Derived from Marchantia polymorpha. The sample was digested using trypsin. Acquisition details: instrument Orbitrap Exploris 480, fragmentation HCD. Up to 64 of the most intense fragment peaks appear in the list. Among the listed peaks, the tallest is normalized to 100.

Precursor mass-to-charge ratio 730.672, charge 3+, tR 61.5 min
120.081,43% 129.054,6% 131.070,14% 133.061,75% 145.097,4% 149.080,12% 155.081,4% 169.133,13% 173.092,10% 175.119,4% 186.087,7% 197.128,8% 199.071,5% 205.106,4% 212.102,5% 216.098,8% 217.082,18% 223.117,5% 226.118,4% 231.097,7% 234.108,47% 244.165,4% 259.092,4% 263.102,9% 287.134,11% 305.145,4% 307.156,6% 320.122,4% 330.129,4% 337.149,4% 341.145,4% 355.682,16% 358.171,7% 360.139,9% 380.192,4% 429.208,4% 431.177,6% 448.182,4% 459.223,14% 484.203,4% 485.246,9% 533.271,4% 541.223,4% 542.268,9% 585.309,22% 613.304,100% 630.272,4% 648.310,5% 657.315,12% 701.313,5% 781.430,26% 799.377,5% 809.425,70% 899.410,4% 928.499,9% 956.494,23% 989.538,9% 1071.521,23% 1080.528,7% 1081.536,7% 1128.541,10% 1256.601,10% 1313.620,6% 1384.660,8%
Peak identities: 613.30 b6; 133.06 y1; 809.43 b8; 234.11 y2; 120.08 F immonium; 781.43 a8; 956.49 b9; 1071.52 b10; 585.31 a6; 217.08 y2-17; 355.68 b7^2; 459.22 internal PVFD; 169.13 internal PV-28; 657.32 b13^2; 287.13 y3-18; 1256.60 b12; 1128.54 b11; 173.09 internal AT; 485.25 b4; 542.27 b5; 263.10 internal FD; 360.14 internal TEE; 928.50 a9; 216.10 y2-18; 197.13 internal PV; 1384.66 b14; 186.09 internal GQ; 231.10 internal TE; 358.17 y4-18; 307.16 b6^2; 431.18 internal ATEE; 1313.62 b13; 648.31 b13-18^2; 259.09 internal EE; 145.10 internal AT-28; 429.21 y5-18; 320.12 internal FDG; 899.41 b18-17^2; 305.15 y3; 155.08 internal AT-18; 330.13 internal EEA; 448.18 internal FDGQ; 226.12 internal GAP
Best match: RQAEGAPVFDGQGATEEAAATN, probability 99%
Elemental formula: C90H140N28O36
Monoisotopic mass: 2188.9985 Da
Share of listed intensity explained: 86%
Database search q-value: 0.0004
Protein's organism: Marchantia polymorpha
Measured neutral mass: 2188.994 Da
Termini: one end was not made by the enzyme